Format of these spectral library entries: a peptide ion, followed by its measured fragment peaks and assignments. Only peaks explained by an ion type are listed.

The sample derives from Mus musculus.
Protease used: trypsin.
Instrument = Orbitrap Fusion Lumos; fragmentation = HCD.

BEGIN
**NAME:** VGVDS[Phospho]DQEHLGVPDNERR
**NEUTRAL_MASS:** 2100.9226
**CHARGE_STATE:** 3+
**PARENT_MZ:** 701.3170
874.902=100 "y15-H3PO4++"
952.947=57 "y17-H3PO4++"
817.391=33 "y14-H3PO4++"
393.699=30 "y6++"
175.119=30 "y1+"
725.366=29 "y12++"
716.858=27 "y12-NH3++"
471.743=26 "y8++"
596.815=26 "y10++"
157.097=23 "b2+"
786.386=22 "y6+"
925.446=22 "y8-NH3+"
866.391=21 "y14++"
668.647=19 "prec-H3PO4+++"
528.284=18 "y9++"
574.305=18 "y4+"
287.657=17 "y4++"
661.339=16 "y11++"
782.884=16 "y13++"
924.436=15 "y16-H3PO4++"
371.193=15 "b4+"
769.360=14 "y6-NH3+"
652.820=14 "y11-NH3++"
942.472=12 "y8+"
652.320=10 "y11-H2O++"
768.372=10 "y6-H2O+"
166.113=10 "y2++"
256.169=7 "b3+"
557.288=6 "y4-NH3+"
251.152=6 "internal HL"
443.225=6 "y7++"
END
Confidence in the match: 99%